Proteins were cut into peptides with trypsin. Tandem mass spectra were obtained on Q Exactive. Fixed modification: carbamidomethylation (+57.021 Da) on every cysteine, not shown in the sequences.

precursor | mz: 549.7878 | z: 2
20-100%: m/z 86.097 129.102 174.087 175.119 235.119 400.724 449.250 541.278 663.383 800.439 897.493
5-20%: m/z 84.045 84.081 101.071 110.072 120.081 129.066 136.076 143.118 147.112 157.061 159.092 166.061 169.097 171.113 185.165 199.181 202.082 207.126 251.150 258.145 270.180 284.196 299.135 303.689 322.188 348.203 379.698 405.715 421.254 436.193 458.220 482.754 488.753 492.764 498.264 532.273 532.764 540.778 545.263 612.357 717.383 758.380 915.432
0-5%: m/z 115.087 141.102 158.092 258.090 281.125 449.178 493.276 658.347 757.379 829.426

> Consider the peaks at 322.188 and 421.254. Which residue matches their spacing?
The spacing of 99.066 matches valine (V), whose residue mass is 99.068.

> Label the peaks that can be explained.
- imm E-H2O, 84.05
- imm L/I, 86.10
- imm H, 110.07
- imm F, 120.08
- y1-NH3, 158.09
- a2, 174.09
- y1, 175.12
- b2, 202.08
- PH internal, 235.12
- HL internal, 251.15
- b3-H2O, 281.13
- b3, 299.14
- y2, 322.19
- PHL internal, 348.20
- y6++, 400.72
- y3, 421.25
- b4, 436.19
- y7++, 449.25
- y8++, 492.76
- precursor-H2O++, 540.78
- precursor-NH3++, 541.28
- y5, 663.38
- y6, 800.44
- y7, 897.49

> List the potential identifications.
NSPHLEVFR 0.99

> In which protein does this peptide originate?
Chaperone protein HtpG (htpG, A0AAX2RU51, Burkholderia cepacia), residues 450 to 458; it is shared, with other genes numbering 1.

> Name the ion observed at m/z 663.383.
m/z 663.383 corresponds to y5, i.e. the last 5 residues (LEVFR), charge 1+.

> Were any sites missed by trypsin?
Zero missed sites.